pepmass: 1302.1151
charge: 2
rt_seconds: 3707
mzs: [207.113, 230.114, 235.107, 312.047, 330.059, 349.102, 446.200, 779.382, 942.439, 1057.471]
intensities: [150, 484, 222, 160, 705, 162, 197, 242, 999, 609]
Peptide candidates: {"AYTQIYSGYGESLIDYNFNQTR": "uncertain"}
Identified fragments: {"y7": 942.439, "y8": 1057.471, "int(TQ)": 230.114, "y6": 779.382, "b2": 235.107, "b4-H2O": 446.200, "a2": 207.113}

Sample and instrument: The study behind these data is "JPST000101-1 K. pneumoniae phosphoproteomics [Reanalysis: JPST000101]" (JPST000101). Organism(s): Klebsiella pneumoniae. Experimental condition: extract: phosphopeptide enrichment. The proteins had been digested by trypsin. Spectra were acquired on TripleTOF 5600.